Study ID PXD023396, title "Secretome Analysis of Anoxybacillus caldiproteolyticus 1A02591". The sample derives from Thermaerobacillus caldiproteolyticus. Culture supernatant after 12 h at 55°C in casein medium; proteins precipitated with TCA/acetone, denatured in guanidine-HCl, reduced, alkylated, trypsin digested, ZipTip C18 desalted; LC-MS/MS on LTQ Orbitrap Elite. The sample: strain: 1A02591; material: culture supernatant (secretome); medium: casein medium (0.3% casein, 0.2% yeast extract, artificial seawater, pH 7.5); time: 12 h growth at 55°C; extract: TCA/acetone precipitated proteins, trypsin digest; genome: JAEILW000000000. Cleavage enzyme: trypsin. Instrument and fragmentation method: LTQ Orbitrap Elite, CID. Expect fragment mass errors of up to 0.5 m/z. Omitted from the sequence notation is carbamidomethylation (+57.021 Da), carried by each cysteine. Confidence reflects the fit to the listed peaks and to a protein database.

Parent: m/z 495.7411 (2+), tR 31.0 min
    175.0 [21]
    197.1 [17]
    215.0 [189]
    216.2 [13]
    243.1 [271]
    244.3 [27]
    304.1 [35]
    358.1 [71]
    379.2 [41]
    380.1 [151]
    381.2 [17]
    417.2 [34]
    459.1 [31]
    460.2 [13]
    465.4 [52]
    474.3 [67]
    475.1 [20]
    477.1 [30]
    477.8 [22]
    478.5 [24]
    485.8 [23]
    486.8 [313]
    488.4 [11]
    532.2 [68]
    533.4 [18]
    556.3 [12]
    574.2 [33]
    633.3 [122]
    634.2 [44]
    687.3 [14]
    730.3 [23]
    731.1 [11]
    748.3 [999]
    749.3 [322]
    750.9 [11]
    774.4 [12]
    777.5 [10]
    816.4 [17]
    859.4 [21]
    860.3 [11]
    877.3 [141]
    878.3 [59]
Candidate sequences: {"IEDTDIER": "very strong, 99%"}
Modified residues: none
Chemical formula: C40H67N11O18
Theoretical neutral mass: 989.4666 Da
Precursor mass error: +1.1 ppm
Share of listed intensity explained: 83%
Bonds covered: 7 of 7
Neutral mass: 989.468 Da
Fragment assignments: {"175.0": "y1", "304.1": "y2", "417.2": "y3", "532.2": "y4", "633.3": "y5", "748.3": "y6", "877.3": "y7", "243.1": "b2", "358.1": "b3", "459.1": "b4", "574.2": "b5", "687.3": "b6", "816.4": "b7", "730.3": "y6-18", "859.4": "y7-18", "215.0": "a2", "486.8": "prec-18^2", "533.4": "y4 13C", "634.2": "y5 13C", "731.1": "y6-18 13C", "749.3": "y6 13C", "878.3": "y7 13C"}